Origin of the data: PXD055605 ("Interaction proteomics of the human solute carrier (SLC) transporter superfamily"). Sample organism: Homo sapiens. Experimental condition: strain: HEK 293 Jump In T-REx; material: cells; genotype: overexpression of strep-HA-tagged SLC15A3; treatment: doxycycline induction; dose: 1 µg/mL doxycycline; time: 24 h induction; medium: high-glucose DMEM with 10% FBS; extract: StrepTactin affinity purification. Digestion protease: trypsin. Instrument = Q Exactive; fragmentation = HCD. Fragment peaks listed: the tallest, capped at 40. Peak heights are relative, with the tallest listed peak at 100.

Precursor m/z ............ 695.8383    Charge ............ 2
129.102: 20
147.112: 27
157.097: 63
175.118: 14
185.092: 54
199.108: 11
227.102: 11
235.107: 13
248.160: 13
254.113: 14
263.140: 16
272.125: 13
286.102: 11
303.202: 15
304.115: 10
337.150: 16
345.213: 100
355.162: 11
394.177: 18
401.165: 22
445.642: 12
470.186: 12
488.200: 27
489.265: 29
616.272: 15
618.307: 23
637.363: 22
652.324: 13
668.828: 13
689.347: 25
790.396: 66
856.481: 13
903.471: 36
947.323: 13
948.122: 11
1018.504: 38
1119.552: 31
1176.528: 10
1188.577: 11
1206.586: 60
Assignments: y(3) 345.213; y(8) 790.396; a(2) 157.097; y(12) 1206.586; b(2) 185.092; y(10) 1018.504; y(9) 903.471; y(11) 1119.552; y(5) 489.265; y(1) 147.112; b(5) 488.200; y(7) 689.347; y(6) 618.307; internal PSTD 401.165; y(1)-H2O 129.102; b(3)-H2O 254.113; b(3) 272.125; y(2) 248.160; y(13)^2 652.324; b(5)-H2O 470.186; y(12)-H2O 1188.577; internal STD-H2O 286.102; b(4)-H2O 355.162; internal PT 199.108; internal STD 304.115
Top hit: SPSTDITAEGSPTK, probability 0.99
Elemental formula: C57H95N15O25
Backbone bonds with an ion: 12 of 13
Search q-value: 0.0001
From protein: Potassium voltage-gated channel subfamily KQT member 5 (KCNQ5, Q9NR82)
Protein's organism: Homo sapiens